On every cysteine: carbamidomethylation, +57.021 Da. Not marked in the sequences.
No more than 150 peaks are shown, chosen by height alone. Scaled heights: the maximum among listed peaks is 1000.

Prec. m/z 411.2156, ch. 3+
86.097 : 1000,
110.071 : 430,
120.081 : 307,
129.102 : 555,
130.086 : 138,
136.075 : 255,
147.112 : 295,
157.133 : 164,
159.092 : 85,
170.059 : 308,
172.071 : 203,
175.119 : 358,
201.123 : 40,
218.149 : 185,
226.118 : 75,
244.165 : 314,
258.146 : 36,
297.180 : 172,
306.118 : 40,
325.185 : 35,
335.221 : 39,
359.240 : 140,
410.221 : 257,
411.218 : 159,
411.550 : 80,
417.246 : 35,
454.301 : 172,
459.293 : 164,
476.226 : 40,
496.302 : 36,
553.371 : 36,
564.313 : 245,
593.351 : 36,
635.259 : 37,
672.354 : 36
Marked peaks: 86.097: Imm-L/I, 110.071: Imm-H, 136.075: Imm-Y, 175.119: y1, 297.180: y5 2+, 306.118: b3, 359.240: y3, 411.218: precursor 3+, 411.550: precursor 3+ 13C, 476.226: b5, 496.302: y4, 593.351: y5
Interpretation: (-17.03)-QGHVAYPHLAR
ID confidence: secure
Modified residues: cyclisation to pyroglutamate on the N-terminus
Elemental formula: C56H82N18O14
Monoisotopic mass: 1230.6258 Da
Mass error: -0.7 ppm
Matched intensity: 42%
Bond coverage: 6 of 10
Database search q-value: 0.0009
From protein: Succinyl-diaminopimelate desuccinylase (dapE, Q88MP5)
Organism: Pseudomonas putida
Neutral mass: 1230.625 Da

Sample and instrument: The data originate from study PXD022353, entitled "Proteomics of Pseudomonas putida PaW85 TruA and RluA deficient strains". The sample material stems from Pseudomonas putida KT2440. Sample conditions: strain: PaW85 (KT2440 isogenic); material: whole cells; genotype: truA deletion; medium: M9 glucose + casamino acids; time: mid-log phase. The digest was prepared with trypsin. Source instrument: LTQ Orbitrap XL.